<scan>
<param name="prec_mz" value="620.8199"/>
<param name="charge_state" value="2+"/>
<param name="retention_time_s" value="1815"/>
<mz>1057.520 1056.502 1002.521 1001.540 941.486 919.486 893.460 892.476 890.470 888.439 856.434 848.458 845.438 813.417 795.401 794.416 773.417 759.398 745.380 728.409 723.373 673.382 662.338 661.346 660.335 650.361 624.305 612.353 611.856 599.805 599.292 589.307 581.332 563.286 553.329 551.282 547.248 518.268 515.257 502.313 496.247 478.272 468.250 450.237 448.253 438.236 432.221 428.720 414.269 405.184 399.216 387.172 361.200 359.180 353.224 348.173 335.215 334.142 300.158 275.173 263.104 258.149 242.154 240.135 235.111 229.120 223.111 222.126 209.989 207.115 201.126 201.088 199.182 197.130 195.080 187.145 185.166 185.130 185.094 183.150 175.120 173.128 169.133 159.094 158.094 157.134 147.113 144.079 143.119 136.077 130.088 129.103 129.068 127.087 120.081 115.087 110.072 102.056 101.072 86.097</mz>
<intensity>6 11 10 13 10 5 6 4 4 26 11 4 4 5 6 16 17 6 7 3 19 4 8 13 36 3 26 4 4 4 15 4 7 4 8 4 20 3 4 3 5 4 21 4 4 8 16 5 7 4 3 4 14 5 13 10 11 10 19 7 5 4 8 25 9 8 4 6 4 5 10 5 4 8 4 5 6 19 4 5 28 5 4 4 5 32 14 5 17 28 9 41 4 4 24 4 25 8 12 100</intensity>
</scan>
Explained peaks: no ion series assigned
Call: none found
Observed mass: 1239.625 Da

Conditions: This one is from Homo sapiens. Recorded for this sample: material: kidney biopsy, formalin-fixed paraffin-embedded; clinical group: focal segmental glomerulosclerosis (children). The proteins underwent trypsin digestion. Precursors were fragmented using HCD; instrument: Q Exactive HF.